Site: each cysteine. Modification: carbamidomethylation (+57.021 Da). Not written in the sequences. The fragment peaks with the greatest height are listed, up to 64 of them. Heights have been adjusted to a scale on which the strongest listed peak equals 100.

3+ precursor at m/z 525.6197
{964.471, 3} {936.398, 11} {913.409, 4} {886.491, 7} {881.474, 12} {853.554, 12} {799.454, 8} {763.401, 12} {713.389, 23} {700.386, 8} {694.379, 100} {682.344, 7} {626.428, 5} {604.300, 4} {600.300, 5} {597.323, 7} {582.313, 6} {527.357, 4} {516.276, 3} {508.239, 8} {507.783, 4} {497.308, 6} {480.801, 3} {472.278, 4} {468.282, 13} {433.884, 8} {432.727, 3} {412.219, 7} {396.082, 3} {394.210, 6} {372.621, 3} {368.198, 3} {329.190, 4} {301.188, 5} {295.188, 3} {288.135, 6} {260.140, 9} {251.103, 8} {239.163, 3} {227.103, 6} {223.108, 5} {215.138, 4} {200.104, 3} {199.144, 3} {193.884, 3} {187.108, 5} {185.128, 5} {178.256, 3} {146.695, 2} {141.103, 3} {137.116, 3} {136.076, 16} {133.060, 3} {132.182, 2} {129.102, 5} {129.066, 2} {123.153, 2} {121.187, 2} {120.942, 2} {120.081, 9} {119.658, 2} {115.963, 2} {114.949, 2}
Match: K[Label:13C(6)15N(2)]NWYLPAPEVSPR[Label:13C(6)15N(4)] [99%]
Precursor error: +0.1 ppm | Order not fixed by the main ion series: K1-Y4, P6-A7, V10-P12
Annotation:
185.128 → y1 +R[Label:13C(6)15N(4)]
468.282 → y4 +VSP
597.323 → y5 +E
694.379 → y6 +P
600.300 → b4
713.389 → b5 +L
881.474 → b7 +PA
432.727 → b7-NH3^2
187.108 → VS internal
227.103 → PE internal
136.076 → imm Y

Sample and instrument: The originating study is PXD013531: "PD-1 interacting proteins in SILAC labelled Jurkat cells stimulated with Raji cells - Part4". Organism of origin: Homo sapiens. Jurkat-PD-1-OST cells mixed with SILAC heavy (Lys8/Arg10) Raji cells plus SEE, lysed in n-dodecyl-β-maltoside, Strep-Tactin affinity purification, trypsin digestion; Orbitrap Fusion Lumos HCD data-dependent acquisition. Recorded for this sample: strain: Jurkat T cells with heavy-labelled Raji B cells; material: PD-1-OST affinity-purified complexes from cell lysate; extract: Strep-Tactin affinity purification. Digestion: trypsin. Instrument used: Orbitrap Fusion Lumos. Note that fragments of known charge are reported as if singly charged.